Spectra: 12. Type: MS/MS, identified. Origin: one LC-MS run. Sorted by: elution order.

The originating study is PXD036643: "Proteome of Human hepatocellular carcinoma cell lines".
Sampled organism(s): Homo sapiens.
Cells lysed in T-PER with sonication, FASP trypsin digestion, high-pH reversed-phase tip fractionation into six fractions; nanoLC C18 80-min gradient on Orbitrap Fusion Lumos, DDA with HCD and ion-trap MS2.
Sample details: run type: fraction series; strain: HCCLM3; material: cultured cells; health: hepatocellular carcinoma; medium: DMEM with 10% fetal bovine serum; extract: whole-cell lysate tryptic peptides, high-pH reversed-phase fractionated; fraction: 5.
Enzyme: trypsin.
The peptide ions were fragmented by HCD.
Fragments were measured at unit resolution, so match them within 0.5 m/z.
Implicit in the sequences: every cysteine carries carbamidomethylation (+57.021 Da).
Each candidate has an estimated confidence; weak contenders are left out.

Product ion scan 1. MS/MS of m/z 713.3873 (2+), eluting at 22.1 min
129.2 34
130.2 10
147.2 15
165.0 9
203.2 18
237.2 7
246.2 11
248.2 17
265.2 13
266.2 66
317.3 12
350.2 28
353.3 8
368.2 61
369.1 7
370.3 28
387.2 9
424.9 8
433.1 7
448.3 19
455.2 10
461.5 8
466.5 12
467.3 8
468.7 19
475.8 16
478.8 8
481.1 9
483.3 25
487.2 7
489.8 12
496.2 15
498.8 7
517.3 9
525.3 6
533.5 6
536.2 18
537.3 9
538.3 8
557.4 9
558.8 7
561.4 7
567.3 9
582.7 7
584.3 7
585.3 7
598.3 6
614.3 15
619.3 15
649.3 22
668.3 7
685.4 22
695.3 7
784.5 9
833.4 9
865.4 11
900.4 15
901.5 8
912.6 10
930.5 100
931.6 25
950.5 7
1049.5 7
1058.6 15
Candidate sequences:
#1 MVHKPSGQIMAVK (confident, 99%)
Modifications: none
Calculated monoisotopic mass: 1424.7632 Da
Precursor error: -2.2 ppm
Intensity explained: 43%
Bonds covered: 9 of 12
Species: Homo sapiens
Fragment ions:
147.2,y1
246.2,y2
317.3,y3
448.3,y4
561.4,y5
833.4,y8
930.5,y9
1058.6,y10
598.3,y11++
368.2,b3
496.2,b4
865.4,b8
489.8,b9++
129.2,y1-H2O
350.2,b3-H2O
203.2,a2
950.5,a9
369.1,b3 iso1
931.6,y9 iso1

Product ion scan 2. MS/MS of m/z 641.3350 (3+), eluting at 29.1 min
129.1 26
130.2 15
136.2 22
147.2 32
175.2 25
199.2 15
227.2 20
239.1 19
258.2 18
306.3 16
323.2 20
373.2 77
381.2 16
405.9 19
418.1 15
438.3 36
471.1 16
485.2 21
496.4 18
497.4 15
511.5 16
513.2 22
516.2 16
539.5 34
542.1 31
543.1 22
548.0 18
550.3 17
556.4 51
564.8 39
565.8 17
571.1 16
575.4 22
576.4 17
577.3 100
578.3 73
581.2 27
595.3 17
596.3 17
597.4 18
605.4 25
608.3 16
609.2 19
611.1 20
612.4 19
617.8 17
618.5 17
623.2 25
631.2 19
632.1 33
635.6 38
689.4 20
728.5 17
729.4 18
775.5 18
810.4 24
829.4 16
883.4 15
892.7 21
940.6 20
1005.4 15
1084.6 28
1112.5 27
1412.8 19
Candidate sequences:
#1 HTQIRPTMFPPKDPEK (confident, 99%)
Modifications: none
Calculated monoisotopic mass: 1920.9880 Da
Precursor error: -2.5 ppm
Intensity explained: 22%
Bonds covered: 6 of 15
Species: Homo sapiens
Fragment ions:
147.2,y1
373.2,y3
810.4,y7
405.9,y7++
595.3,y10++
239.1,b2
1112.5,b9
605.4,b10++
775.5,b13++
129.1,y1-H2O
258.2,y2-H2O
635.6,prec-H2O+++

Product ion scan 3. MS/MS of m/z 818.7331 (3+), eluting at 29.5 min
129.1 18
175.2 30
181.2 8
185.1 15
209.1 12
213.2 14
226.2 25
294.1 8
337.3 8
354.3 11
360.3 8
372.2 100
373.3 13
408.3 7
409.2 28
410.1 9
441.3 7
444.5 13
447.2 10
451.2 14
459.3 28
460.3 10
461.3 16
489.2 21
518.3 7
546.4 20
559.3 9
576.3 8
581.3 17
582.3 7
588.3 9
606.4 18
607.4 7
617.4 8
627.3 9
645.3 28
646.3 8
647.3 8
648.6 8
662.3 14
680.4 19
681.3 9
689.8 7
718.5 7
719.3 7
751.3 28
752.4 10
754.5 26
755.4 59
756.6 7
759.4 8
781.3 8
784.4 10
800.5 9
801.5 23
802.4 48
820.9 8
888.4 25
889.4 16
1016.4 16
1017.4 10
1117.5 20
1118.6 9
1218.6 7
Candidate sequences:
#1 LKGPNHAVSTACTTGAHAVGDSFR (confident, 99%)
Modifications: only the fixed ones
Calculated monoisotopic mass: 2453.1870 Da
Precursor error: -3.9 ppm
Intensity explained: 31%
Bonds covered: 12 of 23
Species: Homo sapiens
Fragment ions:
175.2,y1
409.2,y3
581.3,y5
680.4,y6
751.3,y7
888.4,y8
1016.4,y10
1117.5,y11
559.3,y11++
689.8,y13++
781.3,y23+++
647.3,b6
718.5,b7
662.3,y6-H2O
800.5,b8-NH3
410.1,y3 iso1
582.3,y5 iso1
681.3,y6 iso1
752.4,y7 iso1
889.4,y8 iso1
1017.4,y10 iso1
1118.6,y11 iso1

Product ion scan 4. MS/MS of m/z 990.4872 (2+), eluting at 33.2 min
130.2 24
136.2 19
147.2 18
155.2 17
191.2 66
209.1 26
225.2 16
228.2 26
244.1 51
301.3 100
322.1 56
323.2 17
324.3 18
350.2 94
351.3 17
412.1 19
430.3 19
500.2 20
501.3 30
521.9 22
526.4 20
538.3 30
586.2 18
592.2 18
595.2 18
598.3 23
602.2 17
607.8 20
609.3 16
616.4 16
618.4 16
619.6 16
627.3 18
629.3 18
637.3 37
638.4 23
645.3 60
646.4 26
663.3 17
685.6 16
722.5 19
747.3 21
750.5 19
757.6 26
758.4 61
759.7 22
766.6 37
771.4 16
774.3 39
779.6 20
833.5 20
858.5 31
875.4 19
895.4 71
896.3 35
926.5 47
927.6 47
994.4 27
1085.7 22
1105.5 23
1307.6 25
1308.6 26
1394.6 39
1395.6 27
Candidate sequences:
#1 YWVHSGQQVHLGSAEGPK (confident, 99%)
Modifications: none
Calculated monoisotopic mass: 1978.9650 Da
Precursor error: -2.6 ppm
Intensity explained: 50%
Bonds covered: 14 of 17
Species: Homo sapiens
Fragment ions:
147.2,y1
244.1,y2
301.3,y3
430.3,y4
501.3,y5
645.3,y7
758.4,y8
895.4,y9
994.4,y10
1307.6,y13
1394.6,y14
766.6,y15++
350.2,b2
586.2,b4
858.5,b7
130.2,y1-NH3
412.1,y4-H2O
627.3,y7-H2O
1105.5,y11-NH3
322.1,a2
351.3,b2 iso1
646.4,y7 iso1
896.3,y9 iso1
1395.6,y14 iso1

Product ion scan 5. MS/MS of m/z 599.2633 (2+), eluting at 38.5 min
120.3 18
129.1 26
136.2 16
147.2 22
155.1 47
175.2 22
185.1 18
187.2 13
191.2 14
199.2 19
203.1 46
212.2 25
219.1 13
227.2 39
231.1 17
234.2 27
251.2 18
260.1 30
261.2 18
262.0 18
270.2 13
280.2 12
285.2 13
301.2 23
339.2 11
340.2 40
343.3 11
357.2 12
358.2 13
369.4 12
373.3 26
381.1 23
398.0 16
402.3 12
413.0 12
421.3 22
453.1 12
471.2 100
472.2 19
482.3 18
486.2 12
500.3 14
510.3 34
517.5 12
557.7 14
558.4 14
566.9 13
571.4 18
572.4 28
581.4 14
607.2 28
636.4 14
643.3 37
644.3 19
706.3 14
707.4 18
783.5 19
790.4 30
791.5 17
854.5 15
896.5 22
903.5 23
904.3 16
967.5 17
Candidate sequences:
#1 VMTCVWCNK (fairly confident, 90%)
Modifications: only the fixed ones
Calculated monoisotopic mass: 1196.5141 Da
Precursor error: -1.7 ppm
Intensity explained: 14%
Bonds covered: 5 of 8
Species: Homo sapiens
Fragment ions:
147.2,y1
421.3,y3
607.2,y4
706.3,y5
967.5,y7
231.1,b2
129.1,y1-H2O
203.1,a2

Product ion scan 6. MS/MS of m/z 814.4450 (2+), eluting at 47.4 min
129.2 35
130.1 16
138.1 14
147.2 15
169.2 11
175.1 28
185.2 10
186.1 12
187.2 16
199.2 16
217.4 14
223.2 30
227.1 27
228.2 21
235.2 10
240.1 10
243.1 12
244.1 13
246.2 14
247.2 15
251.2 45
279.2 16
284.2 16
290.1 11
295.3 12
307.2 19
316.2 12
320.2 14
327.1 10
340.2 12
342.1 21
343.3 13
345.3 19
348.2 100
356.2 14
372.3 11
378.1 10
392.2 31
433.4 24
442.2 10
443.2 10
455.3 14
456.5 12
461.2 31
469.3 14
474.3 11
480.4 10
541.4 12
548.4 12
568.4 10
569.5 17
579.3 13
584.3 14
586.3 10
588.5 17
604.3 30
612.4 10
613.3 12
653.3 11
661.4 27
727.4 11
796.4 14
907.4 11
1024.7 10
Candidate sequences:
#1 KLGLQLNSLGPEACK (fairly confident, 90%)
Modifications: only the fixed ones
Calculated monoisotopic mass: 1626.8763 Da
Precursor error: -0.5 ppm
Intensity explained: 15%
Bonds covered: 6 of 14
Species: Homo sapiens
Fragment ions:
147.2,y1
307.2,y2
378.1,y3
604.3,y5
661.4,y6
653.3,b6
1024.7,b10
129.2,y1-H2O
586.3,y5-H2O

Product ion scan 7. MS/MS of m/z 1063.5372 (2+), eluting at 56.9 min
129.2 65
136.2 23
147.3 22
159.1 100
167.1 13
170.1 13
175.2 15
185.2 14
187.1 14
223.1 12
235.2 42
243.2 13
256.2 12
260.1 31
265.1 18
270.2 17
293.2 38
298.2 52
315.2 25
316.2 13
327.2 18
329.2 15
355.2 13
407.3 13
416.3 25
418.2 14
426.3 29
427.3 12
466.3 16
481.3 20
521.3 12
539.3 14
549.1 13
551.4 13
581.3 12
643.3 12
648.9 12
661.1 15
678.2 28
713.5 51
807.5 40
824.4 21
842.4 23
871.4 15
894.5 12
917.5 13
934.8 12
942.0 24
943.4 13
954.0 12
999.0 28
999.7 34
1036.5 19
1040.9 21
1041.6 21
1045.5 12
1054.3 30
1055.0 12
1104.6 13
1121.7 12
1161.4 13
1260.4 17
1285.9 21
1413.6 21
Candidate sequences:
#1 YEWKPHGAWEEPSLGVLK (fairly confident, 90%)
Modifications: none
Calculated monoisotopic mass: 2125.0633 Da
Precursor error: -1.6 ppm
Intensity explained: 36%
Bonds covered: 7 of 17
Species: Homo sapiens
Fragment ions:
147.3,y1
260.1,y2
416.3,y4
713.5,y7
842.4,y8
1285.9,y12
917.5,y16++
293.2,b2
1413.6,b11
129.2,y1-H2O
243.2,y2-NH3
824.4,b6-NH3
265.1,a2
1054.3,prec-H2O++
159.1,imm W

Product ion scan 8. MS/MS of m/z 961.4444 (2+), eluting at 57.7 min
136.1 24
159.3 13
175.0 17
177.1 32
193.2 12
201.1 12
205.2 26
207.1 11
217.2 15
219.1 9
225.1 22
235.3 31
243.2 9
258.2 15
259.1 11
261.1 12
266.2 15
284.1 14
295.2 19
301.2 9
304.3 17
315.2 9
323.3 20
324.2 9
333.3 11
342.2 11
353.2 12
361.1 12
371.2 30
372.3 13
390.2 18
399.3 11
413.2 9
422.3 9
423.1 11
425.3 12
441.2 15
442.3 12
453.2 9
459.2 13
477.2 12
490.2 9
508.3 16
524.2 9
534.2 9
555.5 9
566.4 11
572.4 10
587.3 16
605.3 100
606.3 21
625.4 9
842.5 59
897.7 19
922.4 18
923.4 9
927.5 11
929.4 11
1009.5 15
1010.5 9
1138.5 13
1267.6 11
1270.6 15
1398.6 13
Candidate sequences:
#1 GFVGYMEESGFLPHSHK (confident, 99%)
Modifications: none
Calculated monoisotopic mass: 1920.8829 Da
Precursor error: -4.5 ppm
Intensity explained: 42%
Bonds covered: 11 of 16
Species: Homo sapiens
Fragment ions:
284.1,y2
371.2,y3
508.3,y4
605.3,y5
922.4,y8
1009.5,y9
1138.5,y10
1267.6,y11
1398.6,y12
205.2,b2
361.1,b4
524.2,b5
266.2,y2-H2O
353.2,y3-H2O
490.2,y4-H2O
587.3,y5-H2O
177.1,a2
333.3,a4
136.1,imm Y
606.3,y5 iso1
923.4,y8 iso1
1010.5,y9 iso1

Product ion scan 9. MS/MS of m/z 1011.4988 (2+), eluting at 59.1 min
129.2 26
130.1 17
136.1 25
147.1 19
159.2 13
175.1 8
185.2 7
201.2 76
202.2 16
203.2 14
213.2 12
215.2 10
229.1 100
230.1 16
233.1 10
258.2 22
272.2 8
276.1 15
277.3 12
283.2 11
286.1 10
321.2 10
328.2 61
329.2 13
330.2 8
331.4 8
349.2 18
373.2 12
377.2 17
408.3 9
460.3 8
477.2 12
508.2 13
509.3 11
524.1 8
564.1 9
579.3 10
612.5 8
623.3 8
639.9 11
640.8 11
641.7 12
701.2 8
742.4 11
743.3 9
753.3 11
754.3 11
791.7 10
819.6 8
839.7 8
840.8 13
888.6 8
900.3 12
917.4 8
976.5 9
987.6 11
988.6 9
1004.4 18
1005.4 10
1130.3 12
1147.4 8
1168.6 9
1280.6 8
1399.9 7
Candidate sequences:
#1 DLVLSPNHQYLYAMTEK (confident, 99%)
Modifications: none
Calculated monoisotopic mass: 2020.9928 Da
Precursor error: -4.8 ppm
Intensity explained: 47%
Bonds covered: 9 of 16
Species: Homo sapiens
Fragment ions:
147.1,y1
276.1,y2
377.2,y3
508.2,y4
579.3,y5
742.4,y6
229.1,b2
328.2,b3
1004.4,b9
1280.6,b11
129.2,y1-H2O
258.2,y2-H2O
888.6,y15-H2O++
201.2,a2
976.5,a9
136.1,imm Y
1005.4,b9 iso1

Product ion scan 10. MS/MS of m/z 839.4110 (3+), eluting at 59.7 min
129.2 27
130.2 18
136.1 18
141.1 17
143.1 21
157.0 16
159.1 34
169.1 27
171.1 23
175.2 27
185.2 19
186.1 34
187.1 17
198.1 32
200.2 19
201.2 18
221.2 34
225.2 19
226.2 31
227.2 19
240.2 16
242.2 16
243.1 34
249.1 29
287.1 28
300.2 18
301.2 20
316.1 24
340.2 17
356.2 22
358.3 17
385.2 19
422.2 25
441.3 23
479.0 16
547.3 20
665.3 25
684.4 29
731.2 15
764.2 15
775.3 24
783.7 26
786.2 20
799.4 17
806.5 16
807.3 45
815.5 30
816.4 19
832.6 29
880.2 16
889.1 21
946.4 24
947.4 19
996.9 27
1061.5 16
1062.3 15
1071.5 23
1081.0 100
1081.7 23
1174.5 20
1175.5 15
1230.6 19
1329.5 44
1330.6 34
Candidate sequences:
#1 QNIPASELPVAVTSRPDCYWGR (fairly confident, 90%)
Modifications: only the fixed ones
Calculated monoisotopic mass: 2515.2278 Da
Precursor error: -6.6 ppm
Intensity explained: 24%
Bonds covered: 5 of 21
Species: Homo sapiens
Fragment ions:
175.2,y1
832.6,y14++
996.9,y17++
665.3,y17+++
1081.0,y19++
243.1,b2
356.2,b3
157.0,y1-H2O
226.2,b2-NH3
136.1,imm Y
159.1,imm W

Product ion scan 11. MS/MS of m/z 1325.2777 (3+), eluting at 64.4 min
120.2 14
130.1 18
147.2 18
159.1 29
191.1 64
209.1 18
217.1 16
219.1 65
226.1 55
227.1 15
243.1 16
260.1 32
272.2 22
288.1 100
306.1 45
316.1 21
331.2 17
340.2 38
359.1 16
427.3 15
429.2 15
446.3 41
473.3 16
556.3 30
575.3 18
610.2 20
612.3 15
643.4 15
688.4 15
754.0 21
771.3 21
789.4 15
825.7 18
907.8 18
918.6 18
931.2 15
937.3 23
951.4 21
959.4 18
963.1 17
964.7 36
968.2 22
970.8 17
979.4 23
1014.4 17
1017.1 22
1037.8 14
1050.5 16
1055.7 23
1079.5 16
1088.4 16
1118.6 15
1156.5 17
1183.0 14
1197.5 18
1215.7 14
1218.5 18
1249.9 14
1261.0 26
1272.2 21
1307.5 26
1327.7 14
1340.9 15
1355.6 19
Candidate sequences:
#1 AFSAPQNSESQAHVSGGGDDSSRPTVWYHETLEWLK (fairly confident, 90%)
Modifications: none
Calculated monoisotopic mass: 3972.8303 Da
Precursor error: -4.8 ppm
Intensity explained: 40%
Bonds covered: 12 of 35
Species: Homo sapiens
Fragment ions:
147.2,y1
260.1,y2
446.3,y3
575.3,y4
688.4,y5
789.4,y6
918.6,y7
1055.7,y8
219.1,b2
306.1,b3
1355.6,b13
771.3,b15++
130.1,y1-NH3
963.1,b20-H2O++
191.1,a2
1327.7,a13
288.1,b3-H2O or y4++
120.2,imm F
159.1,imm W

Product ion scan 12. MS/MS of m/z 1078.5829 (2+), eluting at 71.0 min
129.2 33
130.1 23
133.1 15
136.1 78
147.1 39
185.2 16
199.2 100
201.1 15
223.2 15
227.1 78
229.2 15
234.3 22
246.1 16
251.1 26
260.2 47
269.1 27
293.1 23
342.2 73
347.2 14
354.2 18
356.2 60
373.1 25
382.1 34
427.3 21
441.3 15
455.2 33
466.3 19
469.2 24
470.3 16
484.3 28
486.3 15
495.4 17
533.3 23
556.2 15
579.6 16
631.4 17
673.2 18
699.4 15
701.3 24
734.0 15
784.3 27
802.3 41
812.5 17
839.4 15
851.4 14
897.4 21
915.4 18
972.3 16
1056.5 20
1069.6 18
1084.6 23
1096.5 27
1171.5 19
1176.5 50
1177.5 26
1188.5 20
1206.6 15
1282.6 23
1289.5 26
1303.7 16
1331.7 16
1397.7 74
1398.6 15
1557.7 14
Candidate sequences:
#1 IIDLIDREQGEDCLLLLK (confident, 99%)
Modifications: only the fixed ones
Calculated monoisotopic mass: 2155.1559 Da
Precursor error: -2.1 ppm
Intensity explained: 44%
Bonds covered: 13 of 17
Species: Homo sapiens
Fragment ions:
147.1,y1
260.2,y2
373.1,y3
486.3,y4
1188.5,y10
851.4,y14++
227.1,b2
342.2,b3
455.2,b4
839.4,b7
1096.5,b9
1282.6,b11
1397.7,b12
699.4,b12++
1557.7,b13
356.2,y3-NH3
469.2,y4-NH3
199.2,a2
427.3,a4
1069.6,prec-H2O++
1398.6,b12 iso1